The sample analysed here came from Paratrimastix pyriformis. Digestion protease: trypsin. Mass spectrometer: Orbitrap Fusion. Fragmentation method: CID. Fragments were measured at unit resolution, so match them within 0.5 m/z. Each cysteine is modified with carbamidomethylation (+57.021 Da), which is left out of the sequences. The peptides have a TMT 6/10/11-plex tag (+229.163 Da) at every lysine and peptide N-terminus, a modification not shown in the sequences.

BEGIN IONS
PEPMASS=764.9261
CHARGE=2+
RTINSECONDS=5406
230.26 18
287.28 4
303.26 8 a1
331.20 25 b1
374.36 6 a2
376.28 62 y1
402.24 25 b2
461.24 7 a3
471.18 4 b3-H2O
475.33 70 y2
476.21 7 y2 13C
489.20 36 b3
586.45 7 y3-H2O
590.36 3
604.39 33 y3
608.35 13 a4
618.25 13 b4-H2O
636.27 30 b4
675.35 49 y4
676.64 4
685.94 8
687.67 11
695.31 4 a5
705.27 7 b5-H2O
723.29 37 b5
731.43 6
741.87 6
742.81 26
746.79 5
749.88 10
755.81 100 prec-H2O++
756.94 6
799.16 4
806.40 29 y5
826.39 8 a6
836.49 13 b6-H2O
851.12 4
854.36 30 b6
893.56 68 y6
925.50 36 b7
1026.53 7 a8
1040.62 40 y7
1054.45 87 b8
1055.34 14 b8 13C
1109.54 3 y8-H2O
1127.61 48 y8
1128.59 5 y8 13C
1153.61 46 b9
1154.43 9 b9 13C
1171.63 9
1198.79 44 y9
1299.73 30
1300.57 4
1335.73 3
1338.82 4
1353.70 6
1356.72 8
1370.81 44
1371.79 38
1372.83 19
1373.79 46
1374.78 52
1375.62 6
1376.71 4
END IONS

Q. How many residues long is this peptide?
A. A total of 10 residues.

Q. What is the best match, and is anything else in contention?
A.
* TASFSMAEVK: very strong

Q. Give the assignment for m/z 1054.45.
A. Identity of m/z 1054.45: b8 - the first 8 residues (TASFSMAE), charge 1+.

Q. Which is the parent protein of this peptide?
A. V-type proton ATPase subunit D 1 (PAPYR_7189, A0ABQ8UDL9), residues 51 to 60.

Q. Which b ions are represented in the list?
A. b1, b2, b3, b4, b5, b6, b7, b8 and b9.